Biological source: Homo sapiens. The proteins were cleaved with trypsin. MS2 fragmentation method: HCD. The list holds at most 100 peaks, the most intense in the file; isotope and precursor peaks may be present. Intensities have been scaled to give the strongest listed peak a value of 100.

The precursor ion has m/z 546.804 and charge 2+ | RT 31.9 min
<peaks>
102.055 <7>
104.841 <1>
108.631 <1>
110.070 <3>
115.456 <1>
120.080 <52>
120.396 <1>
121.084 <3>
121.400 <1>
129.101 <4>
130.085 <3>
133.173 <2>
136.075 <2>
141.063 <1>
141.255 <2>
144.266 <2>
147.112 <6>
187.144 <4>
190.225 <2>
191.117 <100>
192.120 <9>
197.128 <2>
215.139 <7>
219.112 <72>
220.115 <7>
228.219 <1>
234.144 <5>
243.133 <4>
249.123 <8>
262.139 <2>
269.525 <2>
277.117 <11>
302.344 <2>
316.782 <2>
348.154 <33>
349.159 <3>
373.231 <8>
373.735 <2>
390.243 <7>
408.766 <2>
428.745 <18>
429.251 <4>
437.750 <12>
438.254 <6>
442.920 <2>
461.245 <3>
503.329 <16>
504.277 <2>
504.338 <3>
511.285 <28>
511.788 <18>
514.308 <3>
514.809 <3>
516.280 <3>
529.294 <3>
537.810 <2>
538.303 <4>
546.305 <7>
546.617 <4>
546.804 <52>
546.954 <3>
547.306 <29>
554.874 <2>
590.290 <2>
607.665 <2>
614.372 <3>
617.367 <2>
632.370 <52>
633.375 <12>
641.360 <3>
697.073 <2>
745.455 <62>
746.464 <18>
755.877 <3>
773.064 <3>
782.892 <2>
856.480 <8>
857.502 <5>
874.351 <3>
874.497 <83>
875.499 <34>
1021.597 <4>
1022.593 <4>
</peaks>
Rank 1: AFEIELRSK
Posterior probability: 99%
PTMs: none
Theoretical neutral mass: 1091.5975 Da
Share of listed intensity explained: 87%
Bond coverage: 8 of 8
Protein's organism: Homo sapiens
Order taken from the database: none
Ions assigned: 191.117 a_2, 874.497 y_7, 219.112 b_2, 745.455 y_6, 546.804 p++, 632.370 y_5, 120.080 imm F, 875.499 y_7 isotope, 348.154 b_3, 547.306 p++ isotope, 511.285 y_8++, 511.788 y_8++ isotope, 746.464 y_6 isotope, 428.745 y_7-H2O++, 503.329 y_4, 633.375 y_5 isotope, 437.750 y_7++, 277.117 internal FE, 192.120 a_2 isotope, 856.480 y_7-H2O, 373.231 y_6++, 249.123 internal FE-CO, 215.139 internal EI-CO, 390.243 y_3, 102.055 imm E, 220.115 b_2 isotope, 147.112 y_1, 438.254 y_7++ isotope, 234.144 y_2, 129.101 y_1-H2O, 429.251 y_7-H2O++ isotope, 243.133 internal EI, 121.084 imm F isotope, 349.159 b_3 isotope, 130.085 y_1-NH3, 373.735 y_6++ isotope